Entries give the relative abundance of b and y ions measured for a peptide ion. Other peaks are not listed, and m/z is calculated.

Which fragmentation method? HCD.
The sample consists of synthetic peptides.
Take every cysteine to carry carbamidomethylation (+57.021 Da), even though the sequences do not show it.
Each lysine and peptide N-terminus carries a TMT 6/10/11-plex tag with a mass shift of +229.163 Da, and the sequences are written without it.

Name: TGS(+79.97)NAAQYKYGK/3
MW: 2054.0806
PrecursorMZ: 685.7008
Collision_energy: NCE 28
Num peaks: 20
331.218 28 b1
376.276 23 y1
388.239 14 b2
433.297 50 y2
477.313 36 y4^2
555.238 6 b3
558.845 62 y5^2
596.361 71 y3
622.874 53 y6^2
658.392 44 y7^2
669.281 7 b4
693.911 37 y8^2
730.371 36 b9^2
740.318 15 b5
750.932 100 y9^2
811.355 20 b6
811.903 13 b10^2
939.413 10 b7
953.618 10 y4
1116.682 10 y5

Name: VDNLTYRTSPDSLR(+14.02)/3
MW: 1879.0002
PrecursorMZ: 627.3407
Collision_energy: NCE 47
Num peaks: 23
189.135 100 y1
301.169 4 y5^2
302.219 6 y2
329.239 17 b1
389.251 64 y3
444.266 50 b2
473.259 1 y8^2
504.278 6 y4
546.306 3 b7^2
554.791 1 y9^2
558.308 54 b3
596.830 1 b8^2
601.330 12 y5
605.315 1 y10^2
640.346 2 b9^2
671.393 14 b4
688.362 8 y6
718.878 4 y12^2
746.386 12 b11^2
772.440 7 b5
776.392 2 y13^2
789.410 10 y7
935.504 2 b6

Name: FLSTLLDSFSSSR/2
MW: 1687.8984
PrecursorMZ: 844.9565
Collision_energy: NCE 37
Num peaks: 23
175.119 23 y1
262.151 5 y2
349.183 5 y3
377.239 66 b1
436.215 6 y4
490.323 31 b2
577.355 19 b3
583.283 5 y5
670.315 100 y6
678.402 25 b4
785.342 9 y7
791.486 28 b5
898.427 9 y8
904.570 10 b6
1011.511 7 y9
1019.597 29 b7
1106.630 7 b8
1112.558 8 y10
1199.590 20 y11
1253.698 1 b9
1312.674 17 y12
1340.730 1 b10
1514.794 5 b12

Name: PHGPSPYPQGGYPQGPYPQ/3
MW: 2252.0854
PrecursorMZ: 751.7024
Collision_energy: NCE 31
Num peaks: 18
147.076 19 y1
244.129 100 y2
407.193 1 y3
561.267 2 y5
595.811 2 b9^2
624.322 1 b10^2
652.833 6 b11^2
734.365 26 b12^2
782.891 4 b13^2
846.920 9 b14^2
875.431 20 b15^2
923.957 4 b16^2
965.504 4 b7
1005.489 9 b17^2
1006.463 3 y9
1190.616 2 b9
1304.658 2 b11
1467.722 10 b12

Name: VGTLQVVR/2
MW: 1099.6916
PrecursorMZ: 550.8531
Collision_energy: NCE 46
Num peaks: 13
175.119 100 y1
274.187 14 y2
329.239 22 b1
373.256 9 y3
386.260 19 b2
487.308 93 b3
501.314 6 y4
600.392 63 b4
614.398 6 y5
715.446 3 y6
728.450 78 b5
772.468 26 y7
827.519 9 b6

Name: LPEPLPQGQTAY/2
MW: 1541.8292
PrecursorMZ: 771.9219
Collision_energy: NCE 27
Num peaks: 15
182.081 2 y1
253.118 2 y2
343.254 8 b1
354.166 2 y3
539.246 1 y5
569.350 13 b3
666.402 2 b4
764.357 22 y7
779.486 100 b5
974.494 3 y9
1004.598 16 b7
1061.619 7 b8
1189.678 9 b9
1200.589 3 y11
1290.725 2 b10

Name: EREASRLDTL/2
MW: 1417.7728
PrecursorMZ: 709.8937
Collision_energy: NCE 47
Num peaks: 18
132.102 30 y1
233.150 36 y2
309.184 4 y5^2
359.213 66 b1
388.219 4 y7^2
401.716 12 b5^2
479.767 60 b6^2
515.314 30 b2
530.791 8 y9^2
536.309 48 b7^2
593.823 100 b8^2
617.362 10 y5
644.357 32 b3
704.394 10 y6
715.394 8 b4
775.431 30 y7
802.426 56 b5
904.473 16 y8